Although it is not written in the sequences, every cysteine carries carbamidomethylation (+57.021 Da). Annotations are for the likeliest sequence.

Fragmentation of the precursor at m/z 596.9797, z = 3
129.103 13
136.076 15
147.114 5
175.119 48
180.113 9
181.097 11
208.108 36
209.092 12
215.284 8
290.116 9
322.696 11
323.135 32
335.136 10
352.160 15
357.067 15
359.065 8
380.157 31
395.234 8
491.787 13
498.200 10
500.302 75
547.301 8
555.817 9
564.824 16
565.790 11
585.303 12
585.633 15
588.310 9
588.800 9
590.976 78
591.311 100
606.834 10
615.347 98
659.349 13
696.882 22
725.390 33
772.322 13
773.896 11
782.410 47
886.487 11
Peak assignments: y1 +R at 175.119, y6^2+ at 395.234, y8^2+ +PI at 500.302, y9^2+ +E at 564.824, y10^2+ +T at 615.347, y11^2+ +Y at 696.882, y12^2+ +G at 725.390, y13^2+ +N at 782.410, y5-17 at 659.349, y8-17^2+ at 491.787, y9-18^2+ at 555.817, y10-17^2+ at 606.834, y13-17^2+ at 773.896, b2-18 at 208.108, b2-17 at 209.092, b3-17 at 323.135, b4-17 at 380.157, b7-18 at 772.322, prec-18^3+ at 590.976, internal NGY at 335.136, Y immonium at 136.076, prec-18^3+ 13C at 591.311
ID: QPNGYTEPILHAHRR
Probability correct: 0.99
Modified residues: none
Formula: C78H121N27O22
Monoisotopic mass: 1787.9179 Da
Share of listed intensity explained: 80%
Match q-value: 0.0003
Protein match: Malate synthase G (aceB, Q0REJ5)
Location: 702-716
Precursor neutral mass: 1787.917 Da
Order taken from the database: Q1-P2, P8-I9, L10-R14

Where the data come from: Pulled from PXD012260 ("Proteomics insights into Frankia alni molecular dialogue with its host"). The biological source of the sample is Frankia alni ACN14a. Conditions of this sample: strain: ACN14a. Enzymatic digestion was performed using trypsin. The experiment used Q Exactive as its mass spectrometer.